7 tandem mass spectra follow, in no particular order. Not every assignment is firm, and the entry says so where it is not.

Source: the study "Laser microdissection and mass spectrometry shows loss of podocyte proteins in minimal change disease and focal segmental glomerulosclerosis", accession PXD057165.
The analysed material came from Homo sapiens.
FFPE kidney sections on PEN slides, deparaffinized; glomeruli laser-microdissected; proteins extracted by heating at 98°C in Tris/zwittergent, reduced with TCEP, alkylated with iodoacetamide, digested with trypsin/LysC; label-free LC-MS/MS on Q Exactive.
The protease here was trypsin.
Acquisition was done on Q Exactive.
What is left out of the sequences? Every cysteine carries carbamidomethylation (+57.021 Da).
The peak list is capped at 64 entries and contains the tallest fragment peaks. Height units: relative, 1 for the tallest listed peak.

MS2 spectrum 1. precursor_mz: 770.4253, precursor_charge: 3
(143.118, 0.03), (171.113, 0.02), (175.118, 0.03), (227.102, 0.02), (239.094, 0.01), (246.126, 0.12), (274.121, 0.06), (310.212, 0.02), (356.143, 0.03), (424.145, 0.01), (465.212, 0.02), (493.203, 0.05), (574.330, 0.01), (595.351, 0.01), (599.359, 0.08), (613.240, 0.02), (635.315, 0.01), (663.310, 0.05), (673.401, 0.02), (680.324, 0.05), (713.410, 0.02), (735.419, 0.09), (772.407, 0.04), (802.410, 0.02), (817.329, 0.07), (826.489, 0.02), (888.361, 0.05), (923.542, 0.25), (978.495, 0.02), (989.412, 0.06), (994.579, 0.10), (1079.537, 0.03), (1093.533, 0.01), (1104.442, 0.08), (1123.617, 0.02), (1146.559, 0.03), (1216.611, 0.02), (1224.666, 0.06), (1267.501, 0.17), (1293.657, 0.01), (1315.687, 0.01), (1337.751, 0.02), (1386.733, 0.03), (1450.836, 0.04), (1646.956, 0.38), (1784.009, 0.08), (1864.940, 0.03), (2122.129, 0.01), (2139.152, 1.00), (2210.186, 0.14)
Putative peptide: VAPEEHPILLTEAPLNPKANR [85%] / something else [15%]
Modifications: none; Cleavages seen: 5 of 20; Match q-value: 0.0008
Peak assignments:
y1 175.118
y15 1646.956
y16 1784.009
y19 2139.152
y20 2210.186
b2 171.113
b6 663.310
y19-17 2122.129
a2 143.118
a6 635.315
int. PE 227.102
int. PEE 356.143
int. PEEH 493.203

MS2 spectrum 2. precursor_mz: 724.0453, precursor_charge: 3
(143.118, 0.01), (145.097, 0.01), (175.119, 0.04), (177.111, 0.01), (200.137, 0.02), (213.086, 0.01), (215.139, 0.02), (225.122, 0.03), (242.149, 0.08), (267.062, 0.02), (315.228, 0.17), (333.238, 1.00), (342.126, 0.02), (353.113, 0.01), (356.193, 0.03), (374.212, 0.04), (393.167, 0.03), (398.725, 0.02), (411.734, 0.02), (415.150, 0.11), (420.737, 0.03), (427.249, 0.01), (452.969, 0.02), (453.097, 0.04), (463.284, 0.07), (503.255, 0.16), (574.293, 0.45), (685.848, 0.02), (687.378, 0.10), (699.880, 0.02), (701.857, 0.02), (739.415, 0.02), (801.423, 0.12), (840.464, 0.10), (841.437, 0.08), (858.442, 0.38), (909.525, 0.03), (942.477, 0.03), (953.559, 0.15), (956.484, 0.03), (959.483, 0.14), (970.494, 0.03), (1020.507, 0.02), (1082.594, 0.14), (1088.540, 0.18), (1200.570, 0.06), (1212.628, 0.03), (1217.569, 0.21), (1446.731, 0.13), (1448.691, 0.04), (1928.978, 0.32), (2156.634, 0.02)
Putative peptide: LQNIRNTIEETGNLAEQAR [99%]
Modifications: none; Cleavages seen: 14 of 18; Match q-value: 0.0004; Protein: Laminin subunit gamma-1 (LAMC1, P11047); Position in protein: 1117-1135; Species: Homo sapiens
Peak assignments:
y1 175.119
y3 374.212
y4 503.255
y5 574.293
y6 687.378
y7 801.423
y8 858.442
y9 959.483
y10 1088.540
y11 1217.569
y17 1928.978
b2 242.149
b3 356.193
b6 739.415
b7 840.464
b7(2+) 420.737
b8 953.559
b9 1082.594
y9-17 942.477
y17-17(2+) 956.484
y18-17(2+) 1020.507
b2-17 225.122
b7-18(2+) 411.734
int. TI 215.139

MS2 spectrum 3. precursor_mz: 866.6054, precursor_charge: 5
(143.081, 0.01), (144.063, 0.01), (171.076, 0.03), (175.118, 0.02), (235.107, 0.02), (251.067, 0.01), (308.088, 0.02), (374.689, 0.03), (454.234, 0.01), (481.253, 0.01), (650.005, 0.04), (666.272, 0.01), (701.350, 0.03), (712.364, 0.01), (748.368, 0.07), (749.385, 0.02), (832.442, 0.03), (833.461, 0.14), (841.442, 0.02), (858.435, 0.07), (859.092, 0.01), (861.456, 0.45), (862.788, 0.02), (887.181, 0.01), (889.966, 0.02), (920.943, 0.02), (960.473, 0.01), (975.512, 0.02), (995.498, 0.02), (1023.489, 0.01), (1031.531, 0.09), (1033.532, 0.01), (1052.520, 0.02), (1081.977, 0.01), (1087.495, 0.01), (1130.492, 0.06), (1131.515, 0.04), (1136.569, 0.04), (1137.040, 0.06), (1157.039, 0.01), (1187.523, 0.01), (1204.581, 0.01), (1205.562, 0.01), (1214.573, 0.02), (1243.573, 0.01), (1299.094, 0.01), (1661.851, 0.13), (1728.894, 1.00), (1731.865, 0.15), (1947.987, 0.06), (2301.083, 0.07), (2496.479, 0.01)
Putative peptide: YALSNSIGPVREGSPDALQNPCYIGTHGCDTNAACRPGPR [60%] / something else [40%]
Peak assignments:
y1 175.118
y11 1214.573
y19(2+) 1081.977
y20(2+) 1130.492
y21(2+) 1187.523
b2 235.107
b7 749.385
y23-18(2+) 1299.094

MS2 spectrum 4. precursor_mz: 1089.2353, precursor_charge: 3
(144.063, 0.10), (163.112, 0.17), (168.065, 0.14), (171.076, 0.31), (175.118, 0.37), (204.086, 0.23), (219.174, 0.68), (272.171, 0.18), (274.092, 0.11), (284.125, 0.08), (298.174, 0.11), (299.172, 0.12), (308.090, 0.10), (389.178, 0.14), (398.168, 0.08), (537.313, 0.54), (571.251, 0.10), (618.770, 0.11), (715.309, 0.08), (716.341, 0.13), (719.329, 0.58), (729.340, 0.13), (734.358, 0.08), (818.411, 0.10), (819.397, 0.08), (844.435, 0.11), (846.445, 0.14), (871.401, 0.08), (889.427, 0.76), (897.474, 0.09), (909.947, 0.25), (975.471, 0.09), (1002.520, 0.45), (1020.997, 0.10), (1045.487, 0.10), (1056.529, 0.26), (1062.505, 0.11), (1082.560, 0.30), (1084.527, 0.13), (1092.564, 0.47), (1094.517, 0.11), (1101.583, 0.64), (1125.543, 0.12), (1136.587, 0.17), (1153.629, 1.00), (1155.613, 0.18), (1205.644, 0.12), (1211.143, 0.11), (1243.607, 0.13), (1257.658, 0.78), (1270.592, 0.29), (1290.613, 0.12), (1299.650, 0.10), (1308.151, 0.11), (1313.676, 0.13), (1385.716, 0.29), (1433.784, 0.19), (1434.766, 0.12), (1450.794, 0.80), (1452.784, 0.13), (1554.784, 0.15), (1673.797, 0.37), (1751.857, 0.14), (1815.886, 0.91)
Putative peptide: QGLYDRLPPLPVTPGM[Oxidation]EGAGVVIAVGEGVSDR [90%]
Modifications: oxidation on M16; Cleavages seen: 12 of 31; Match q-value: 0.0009; Protein: Synaptic vesicle membrane protein VAT-1 homolog (VAT1, Q99536); Position in protein: 97-128; Species: Homo sapiens
Peak assignments:
y1 175.118
y7 719.329
y8 818.411
y9 889.427
y10 1002.520
y11 1101.583
y13 1257.658
y15 1385.716
y19 1815.886
b3 299.172
b7 846.445
b10 1153.629
b13 1450.794
b6-17 716.341
b13-17 1433.784
int. PVT 298.174

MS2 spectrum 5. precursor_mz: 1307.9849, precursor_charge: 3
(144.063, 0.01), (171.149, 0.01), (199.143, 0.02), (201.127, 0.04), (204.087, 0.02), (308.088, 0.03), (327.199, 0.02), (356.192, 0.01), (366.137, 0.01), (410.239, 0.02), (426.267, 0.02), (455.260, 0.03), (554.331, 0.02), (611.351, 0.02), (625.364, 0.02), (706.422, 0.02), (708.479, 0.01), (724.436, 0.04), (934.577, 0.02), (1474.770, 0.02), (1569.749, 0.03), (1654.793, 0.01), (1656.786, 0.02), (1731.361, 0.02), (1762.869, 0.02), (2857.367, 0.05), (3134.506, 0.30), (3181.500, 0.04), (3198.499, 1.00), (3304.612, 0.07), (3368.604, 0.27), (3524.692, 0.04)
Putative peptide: VVAQGVGIPEDSIFTM[Oxidation]ADRGECVPGEQEPEPILIPR [90%]
Modifications: oxidation on M16; Cleavages seen: 10 of 35; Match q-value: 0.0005; Protein: Protein AMBP (AMBP, P02760); Position in protein: 167-202; Species: Homo sapiens
Peak assignments:
y6 708.479
y8 934.577
y13 1474.770
y25 2857.367
y28 3198.499
y30 3368.604
y32 3524.692
y32(2+) 1762.869
b2 199.143
b5 455.260
b6 554.331
b7 611.351
b8 724.436
y28-64 3134.506
y28-17 3181.500
y30-64 3304.612
b8-18 706.422
a2 171.149
int. GVGI 327.199
int. VAQG 356.192

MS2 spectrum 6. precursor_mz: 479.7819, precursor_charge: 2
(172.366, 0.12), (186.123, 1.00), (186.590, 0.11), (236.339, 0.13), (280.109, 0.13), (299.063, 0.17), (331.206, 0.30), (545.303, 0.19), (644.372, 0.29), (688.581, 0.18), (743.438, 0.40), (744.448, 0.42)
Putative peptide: KSVLTDPAK [90%]
Modifications: none; Cleavages seen: 2 of 8; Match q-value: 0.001; Protein: Lysine-specific demethylase 3A (KDM3A, Q9Y4C1); Position in protein: 511-519; Species: Homo sapiens
Peak assignments:
y7 743.438
b6 644.372

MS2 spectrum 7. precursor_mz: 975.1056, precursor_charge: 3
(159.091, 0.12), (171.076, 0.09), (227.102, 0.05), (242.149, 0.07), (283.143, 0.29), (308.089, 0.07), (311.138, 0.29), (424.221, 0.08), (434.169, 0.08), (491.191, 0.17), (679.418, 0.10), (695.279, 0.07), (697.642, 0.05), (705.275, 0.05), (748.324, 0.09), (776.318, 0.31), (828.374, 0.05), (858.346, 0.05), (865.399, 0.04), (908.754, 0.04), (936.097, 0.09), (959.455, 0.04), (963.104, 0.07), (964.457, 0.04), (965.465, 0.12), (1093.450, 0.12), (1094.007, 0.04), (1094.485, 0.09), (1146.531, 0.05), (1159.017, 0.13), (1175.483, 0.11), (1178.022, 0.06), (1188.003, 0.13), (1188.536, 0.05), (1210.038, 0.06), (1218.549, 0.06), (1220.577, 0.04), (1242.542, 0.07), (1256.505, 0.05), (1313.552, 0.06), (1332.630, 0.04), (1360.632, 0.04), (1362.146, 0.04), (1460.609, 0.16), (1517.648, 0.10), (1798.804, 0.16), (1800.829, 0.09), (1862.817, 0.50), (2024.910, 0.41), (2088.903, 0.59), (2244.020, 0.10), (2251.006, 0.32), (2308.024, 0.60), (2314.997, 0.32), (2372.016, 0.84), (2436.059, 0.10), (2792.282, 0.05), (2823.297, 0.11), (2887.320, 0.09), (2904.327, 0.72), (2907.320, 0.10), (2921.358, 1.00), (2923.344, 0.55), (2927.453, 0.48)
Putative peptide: FYLQGPEPEPGQGTEDRFVM[Oxidation]YM[Oxidation]GSR [90%]
Modifications: oxidation on M20 and oxidation on M22; Cleavages seen: 6 of 24; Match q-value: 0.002; Protein: Laminin subunit alpha-5 (LAMA5, O15230); Position in protein: 2764-2788; Species: Homo sapiens
Peak assignments:
y16 1862.817
y18 2088.903
y20 2314.997
y21 2372.016
b2 311.138
b3 424.221
y7-17 858.346
y16-64 1798.804
y18-64 2024.910
y20-64 2251.006
y21-64 2308.024
a2 283.143